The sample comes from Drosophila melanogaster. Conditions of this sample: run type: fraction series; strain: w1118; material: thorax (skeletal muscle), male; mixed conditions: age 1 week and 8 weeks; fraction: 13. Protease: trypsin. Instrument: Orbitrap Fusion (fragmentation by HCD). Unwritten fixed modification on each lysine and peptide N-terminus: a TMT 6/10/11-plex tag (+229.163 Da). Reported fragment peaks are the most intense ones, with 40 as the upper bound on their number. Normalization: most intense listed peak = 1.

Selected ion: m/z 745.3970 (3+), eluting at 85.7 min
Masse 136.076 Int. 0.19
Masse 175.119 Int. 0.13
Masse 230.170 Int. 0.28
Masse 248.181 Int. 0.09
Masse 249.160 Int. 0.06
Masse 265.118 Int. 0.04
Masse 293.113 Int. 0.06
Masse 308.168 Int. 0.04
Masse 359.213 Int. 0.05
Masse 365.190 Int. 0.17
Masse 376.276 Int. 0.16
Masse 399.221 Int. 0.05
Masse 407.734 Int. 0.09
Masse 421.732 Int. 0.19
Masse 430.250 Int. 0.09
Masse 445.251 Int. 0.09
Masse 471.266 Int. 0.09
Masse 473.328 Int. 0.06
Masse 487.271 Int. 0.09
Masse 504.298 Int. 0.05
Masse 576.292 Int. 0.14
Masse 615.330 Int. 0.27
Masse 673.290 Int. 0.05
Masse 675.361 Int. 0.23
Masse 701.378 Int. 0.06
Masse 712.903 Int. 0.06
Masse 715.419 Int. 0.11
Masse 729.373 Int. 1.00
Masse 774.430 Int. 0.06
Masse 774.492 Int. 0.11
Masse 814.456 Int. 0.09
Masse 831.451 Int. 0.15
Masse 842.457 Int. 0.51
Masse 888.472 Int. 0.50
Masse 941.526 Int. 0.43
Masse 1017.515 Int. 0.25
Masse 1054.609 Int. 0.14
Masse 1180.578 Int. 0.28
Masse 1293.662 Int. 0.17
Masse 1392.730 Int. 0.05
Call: EAGQNIVIYEGGVVMAQAR
ID confidence: 99%
Share of listed intensity explained: 80%; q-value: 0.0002; From protein: Ryanodine receptor (RyR, Q24498); Observed mass: 2233.169 Da; Order taken from the database: A16-A18
Identified fragments: imm(Y) at 136.076, y1+ at 175.119, tag ion at 230.170, internal YE-CO at 265.118, internal YE at 293.113, b1+ at 359.213, b2+ at 430.250, y4+ at 445.251, b3+ at 487.271, y5+ at 576.292, b4+ at 615.330, y6+ at 675.361, a5+ at 701.378, b5+ at 729.373, y7+ at 774.430, a6+ at 814.456, y8+ at 831.451, b6+ at 842.457, y9+ at 888.472, b7+ at 941.526, y10+ at 1017.515, b8+ at 1054.609, y11+ at 1180.578, y12+ at 1293.662, y13+ at 1392.730